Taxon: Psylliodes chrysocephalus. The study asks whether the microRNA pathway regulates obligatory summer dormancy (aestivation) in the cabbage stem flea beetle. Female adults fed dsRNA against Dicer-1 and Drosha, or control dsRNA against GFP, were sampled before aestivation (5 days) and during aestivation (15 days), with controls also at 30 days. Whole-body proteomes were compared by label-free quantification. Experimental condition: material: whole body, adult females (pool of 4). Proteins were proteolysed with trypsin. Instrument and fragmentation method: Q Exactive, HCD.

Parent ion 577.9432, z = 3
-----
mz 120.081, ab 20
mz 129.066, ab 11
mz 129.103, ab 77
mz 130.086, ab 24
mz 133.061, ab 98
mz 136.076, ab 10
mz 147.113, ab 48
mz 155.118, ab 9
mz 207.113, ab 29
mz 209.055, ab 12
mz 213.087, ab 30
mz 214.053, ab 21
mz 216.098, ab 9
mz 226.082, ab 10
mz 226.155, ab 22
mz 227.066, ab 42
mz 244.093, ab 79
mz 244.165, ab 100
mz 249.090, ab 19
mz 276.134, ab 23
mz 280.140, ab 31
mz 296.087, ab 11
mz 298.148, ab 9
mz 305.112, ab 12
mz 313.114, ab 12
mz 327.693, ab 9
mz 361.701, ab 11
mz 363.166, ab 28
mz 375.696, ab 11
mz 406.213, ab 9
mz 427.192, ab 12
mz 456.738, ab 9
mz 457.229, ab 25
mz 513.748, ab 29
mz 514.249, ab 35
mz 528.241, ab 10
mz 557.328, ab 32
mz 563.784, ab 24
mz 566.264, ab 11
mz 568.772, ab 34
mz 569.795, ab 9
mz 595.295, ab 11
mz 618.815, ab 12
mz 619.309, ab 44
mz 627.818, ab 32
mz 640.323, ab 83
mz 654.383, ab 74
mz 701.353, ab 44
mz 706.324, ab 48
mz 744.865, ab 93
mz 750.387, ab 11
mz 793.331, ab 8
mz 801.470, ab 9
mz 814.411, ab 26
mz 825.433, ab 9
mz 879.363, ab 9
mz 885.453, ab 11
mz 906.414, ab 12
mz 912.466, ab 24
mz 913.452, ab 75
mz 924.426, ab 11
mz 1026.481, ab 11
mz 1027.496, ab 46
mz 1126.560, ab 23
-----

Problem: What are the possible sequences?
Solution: DQSFQVDSGKPHC(+57.02)VK (prob. 0.99)

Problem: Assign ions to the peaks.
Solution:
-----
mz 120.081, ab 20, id imm F
mz 129.066, ab 11, id unassigned
mz 129.103, ab 77, id y1-H2O
mz 130.086, ab 24, id y1-NH3
mz 133.061, ab 98, id unassigned
mz 136.076, ab 10, id unassigned
mz 147.113, ab 48, id y1
mz 155.118, ab 9, id unassigned
mz 207.113, ab 29, id unassigned
mz 209.055, ab 12, id unassigned
mz 213.087, ab 30, id unassigned
mz 214.053, ab 21, id unassigned
mz 216.098, ab 9, id a2
mz 226.082, ab 10, id b2-H2O
mz 226.155, ab 22, id internal KP
mz 227.066, ab 42, id b2-NH3
mz 244.093, ab 79, id b2
mz 244.165, ab 100, id unassigned
mz 249.090, ab 19, id unassigned
mz 276.134, ab 23, id internal FQ
mz 280.140, ab 31, id unassigned
mz 296.087, ab 11, id unassigned
mz 298.148, ab 9, id unassigned
mz 305.112, ab 12, id unassigned
mz 313.114, ab 12, id b3-H2O
mz 327.693, ab 9, id unassigned
mz 361.701, ab 11, id unassigned
mz 363.166, ab 28, id internal QSF
mz 375.696, ab 11, id unassigned
mz 406.213, ab 9, id y3
mz 427.192, ab 12, id unassigned
mz 456.738, ab 9, id y8 2+
mz 457.229, ab 25, id unassigned
mz 513.748, ab 29, id unassigned
mz 514.249, ab 35, id y9 2+
mz 528.241, ab 10, id unassigned
mz 557.328, ab 32, id unassigned
mz 563.784, ab 24, id y10 2+
mz 566.264, ab 11, id unassigned
mz 568.772, ab 34, id unassigned
mz 569.795, ab 9, id unassigned
mz 595.295, ab 11, id unassigned
mz 618.815, ab 12, id y11-H2O 2+
mz 619.309, ab 44, id y11-NH3 2+
mz 627.818, ab 32, id y11 2+
mz 640.323, ab 83, id y5
mz 654.383, ab 74, id unassigned
mz 701.353, ab 44, id y12 2+
mz 706.324, ab 48, id unassigned
mz 744.865, ab 93, id y13 2+
mz 750.387, ab 11, id unassigned
mz 793.331, ab 8, id unassigned
mz 801.470, ab 9, id unassigned
mz 814.411, ab 26, id unassigned
mz 825.433, ab 9, id y7
mz 879.363, ab 9, id unassigned
mz 885.453, ab 11, id unassigned
mz 906.414, ab 12, id unassigned
mz 912.466, ab 24, id y8
mz 913.452, ab 75, id unassigned
mz 924.426, ab 11, id unassigned
mz 1026.481, ab 11, id unassigned
mz 1027.496, ab 46, id y9
mz 1126.560, ab 23, id y10
-----

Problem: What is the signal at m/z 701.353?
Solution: You are looking at y12 2+ at m/z 701.353, which corresponds to the last 12 residues (FQVDSGKPHCVK), charge 2+.

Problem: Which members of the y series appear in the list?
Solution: y1, y3, y5, y7, y8, y9, y10, y11, y12 and y13.